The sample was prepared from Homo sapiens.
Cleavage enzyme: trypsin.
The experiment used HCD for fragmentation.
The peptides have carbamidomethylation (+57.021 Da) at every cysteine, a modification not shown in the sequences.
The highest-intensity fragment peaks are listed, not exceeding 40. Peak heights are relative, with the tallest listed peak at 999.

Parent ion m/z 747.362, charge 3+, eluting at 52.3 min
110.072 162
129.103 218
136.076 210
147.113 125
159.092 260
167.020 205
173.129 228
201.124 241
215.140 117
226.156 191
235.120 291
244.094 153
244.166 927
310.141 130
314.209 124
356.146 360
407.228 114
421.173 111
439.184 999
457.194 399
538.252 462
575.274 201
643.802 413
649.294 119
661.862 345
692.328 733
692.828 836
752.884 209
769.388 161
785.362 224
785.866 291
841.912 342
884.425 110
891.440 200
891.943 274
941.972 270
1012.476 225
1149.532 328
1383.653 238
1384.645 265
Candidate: ADGLTVLWPHHQDFQSYPK isolated at M+1 [0.90]
Formula: C104H147N27O29
Intensity explained: 72%
From protein: Interleukin-1 receptor type 2 (IL1R2, P27930)
Protein's organism: Homo sapiens
Measured neutral mass: 2239.064 Da (M+1 peak)
Annotation: 147.113 (y1); 244.166 (y2); 407.228 (y3); 769.388 (y6); 884.425 (y7); 1012.476 (y8); 1149.532 (y9); 575.274 (y9^2); 643.802 (y10^2); 1383.653 (y11); 692.328 (y11^2); 785.362 (y12^2); 841.912 (y13^2); 891.440 (y14^2); 941.972 (y15^2); 244.094 (b3); 129.103 (y1-H2O); 226.156 (y2-H2O); 173.129 (internal TV-CO); 201.124 (internal TV); 215.140 (internal LT); 235.120 (internal PH); 314.209 (internal LTV); 110.072 (immonium H); 136.076 (immonium Y); 159.092 (immonium W); 692.828 (y11^2+i); 785.866 (y12^2+i); 891.943 (y14^2+i); 1384.645 (y11+i)